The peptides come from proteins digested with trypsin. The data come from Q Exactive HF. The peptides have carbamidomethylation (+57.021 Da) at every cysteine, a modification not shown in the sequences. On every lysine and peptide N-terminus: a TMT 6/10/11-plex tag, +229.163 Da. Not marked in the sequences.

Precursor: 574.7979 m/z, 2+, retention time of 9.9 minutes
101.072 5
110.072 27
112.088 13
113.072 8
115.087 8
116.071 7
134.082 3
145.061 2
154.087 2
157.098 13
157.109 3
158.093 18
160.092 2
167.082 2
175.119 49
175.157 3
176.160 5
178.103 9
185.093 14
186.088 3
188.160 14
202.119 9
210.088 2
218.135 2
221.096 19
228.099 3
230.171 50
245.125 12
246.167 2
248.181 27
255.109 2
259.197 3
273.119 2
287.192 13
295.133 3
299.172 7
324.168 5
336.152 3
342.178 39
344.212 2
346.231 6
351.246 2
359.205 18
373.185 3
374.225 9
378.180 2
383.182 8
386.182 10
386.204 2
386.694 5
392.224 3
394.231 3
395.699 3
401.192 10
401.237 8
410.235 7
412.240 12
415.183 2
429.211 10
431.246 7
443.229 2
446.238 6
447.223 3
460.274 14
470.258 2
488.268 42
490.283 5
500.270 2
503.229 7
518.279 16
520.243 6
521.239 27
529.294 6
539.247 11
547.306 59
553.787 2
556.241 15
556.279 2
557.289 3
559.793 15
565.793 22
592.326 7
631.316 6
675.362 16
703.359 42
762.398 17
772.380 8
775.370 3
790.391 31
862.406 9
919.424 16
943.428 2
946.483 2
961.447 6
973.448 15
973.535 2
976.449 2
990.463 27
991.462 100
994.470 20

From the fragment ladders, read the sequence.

Precursor m/z 574.7979, charge 2+, neutral mass 1147.581 Da.

Here is the y series, read from the C-terminus and starting from water plus a proton (19.018):
y1 175.119: +156.101 = R
y3 359.205: +184.086 = maybe P + S; order not shown
y4 446.238: +87.033 = S
y6 631.316: +185.078 = maybe A + N, or G + Q; order not shown
y8 775.370: +144.054 = maybe G + S; order not shown
y9 862.406: +87.036 = S
MH+ - last y ion: 286.18 = G with the terminal +229.16

b ladder, starting at 1.007 for a proton, read from the N-terminus:
b1 287.192: +286.185 = G with the terminal +229.16
b2 374.225: +87.033 = S
b3 431.246: +57.021 = G
b4 518.279: +87.033 = S
b6 703.359: +185.080 = maybe A + N, or G + Q; order not shown
b7 790.391: +87.032 = S
From the last b ion to the whole peptide (MH+ - H2O): 340.19 = an unassigned stretch

The steps fix GSGS[185.080]S[184.086]R, where a mass stands for residues that they leave open.

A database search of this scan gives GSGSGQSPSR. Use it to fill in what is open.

185.080 = GQ (calculated 185.080)
184.086 = PS (calculated 184.085)
Whole peptide: calculated 1147.578 Da, measured 1147.581.

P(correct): 99%
Annotation:
101.07 imm. Q
112.09 imm. R-NH3
157.11 y1-H2O
158.09 y1-NH3
175.12 y1
230.17 cleaved tag
245.13 y2-NH3
255.11 int. SGQ-H2O
259.20 a1
273.12 int. SGQ
287.19 b1
342.18 y3-NH3
346.23 a2
359.21 y3
374.23 b2
429.21 y4-NH3
431.25 b3
446.24 y4
490.28 a4
500.27 b4-H2O
518.28 b4
557.29 b5-H2O
565.79 precursor-H2O++
631.32 y6
675.36 a6
703.36 b6
762.40 a7
772.38 b7-H2O
775.37 y8
790.39 b7
862.41 y9